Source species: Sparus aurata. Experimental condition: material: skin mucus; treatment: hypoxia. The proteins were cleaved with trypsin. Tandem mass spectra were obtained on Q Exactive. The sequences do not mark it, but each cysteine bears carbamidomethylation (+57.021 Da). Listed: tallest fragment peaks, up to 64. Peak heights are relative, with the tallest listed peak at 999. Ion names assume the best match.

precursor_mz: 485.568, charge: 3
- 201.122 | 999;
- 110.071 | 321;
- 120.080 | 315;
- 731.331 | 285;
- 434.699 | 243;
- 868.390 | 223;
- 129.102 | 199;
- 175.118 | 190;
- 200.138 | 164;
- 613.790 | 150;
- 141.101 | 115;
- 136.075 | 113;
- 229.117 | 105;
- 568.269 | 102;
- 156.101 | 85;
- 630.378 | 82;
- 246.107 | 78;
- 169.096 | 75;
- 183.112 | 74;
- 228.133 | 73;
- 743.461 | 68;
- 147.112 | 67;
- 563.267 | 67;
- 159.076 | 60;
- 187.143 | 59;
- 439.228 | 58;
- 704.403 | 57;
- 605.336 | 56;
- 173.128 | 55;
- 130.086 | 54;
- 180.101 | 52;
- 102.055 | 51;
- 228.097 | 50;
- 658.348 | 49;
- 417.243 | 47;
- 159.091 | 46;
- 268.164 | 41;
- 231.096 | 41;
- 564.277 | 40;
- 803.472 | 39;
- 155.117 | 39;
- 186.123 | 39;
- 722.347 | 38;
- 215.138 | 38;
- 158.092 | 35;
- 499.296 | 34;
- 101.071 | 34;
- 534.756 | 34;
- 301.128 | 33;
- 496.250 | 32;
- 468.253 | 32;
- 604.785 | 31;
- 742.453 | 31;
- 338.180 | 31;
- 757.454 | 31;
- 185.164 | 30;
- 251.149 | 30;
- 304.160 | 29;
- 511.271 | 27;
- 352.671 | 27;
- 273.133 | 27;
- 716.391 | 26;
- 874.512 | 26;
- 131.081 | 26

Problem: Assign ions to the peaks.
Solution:
201.122: a2
110.071: H immonium
731.331: y5
434.699: y6^2+
868.390: y6
175.118: y1
613.790: y10^2+
136.075: Y immonium
229.117: b2
568.269: y4
246.107: TGS internal
563.267: y9^2+
159.076: TG internal
187.143: IT-28 internal
439.228: y3
102.055: E immonium
228.097: TGS-18 internal
231.096: ET internal
215.138: IT internal
158.092: y1-17
534.756: y8^2+
301.128: HY internal
604.785: y10-18^2+
338.180: y2
251.149: IH internal
273.133: HY-28 internal
131.081: TG-28 internal

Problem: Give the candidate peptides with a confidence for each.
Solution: {"DITGSIHYETYR": 0.99}

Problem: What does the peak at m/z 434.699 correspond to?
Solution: m/z 434.699 corresponds to y6^2+, i.e. the last 6 residues (HYETYR), charge 2+.

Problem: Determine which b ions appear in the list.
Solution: b2.

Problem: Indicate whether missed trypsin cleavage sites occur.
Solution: No site was missed.